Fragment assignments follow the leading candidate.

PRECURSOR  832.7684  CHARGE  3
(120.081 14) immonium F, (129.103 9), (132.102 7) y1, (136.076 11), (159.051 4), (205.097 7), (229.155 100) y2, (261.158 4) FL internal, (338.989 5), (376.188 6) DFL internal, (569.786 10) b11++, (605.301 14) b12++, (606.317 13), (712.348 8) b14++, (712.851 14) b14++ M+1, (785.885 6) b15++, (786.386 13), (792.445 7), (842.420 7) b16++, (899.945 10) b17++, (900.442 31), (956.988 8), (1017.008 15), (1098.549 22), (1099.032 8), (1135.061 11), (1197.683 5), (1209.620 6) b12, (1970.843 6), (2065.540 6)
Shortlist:
1. TGKVVHAMEANAVDFLDLLNEPL (0.90)
Modifications: none
Molecular formula: C111H178N28O35S
Mass error: +4.1 ppm
Share of listed intensity explained: 53%
Order not fixed by the main ion series: T1-N11, V13-D14, L18-E21

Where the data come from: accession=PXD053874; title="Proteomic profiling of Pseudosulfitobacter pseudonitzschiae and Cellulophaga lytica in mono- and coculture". The study covers Cellulophaga lytica and Pseudosulfitobacter pseudonitzschiae. Sample conditions: material: cells from agar colonies; medium: RMAR agar (1.2% agar). The enzyme used for digestion was trypsin. How were the spectra acquired? On Orbitrap Exploris 480, using HCD.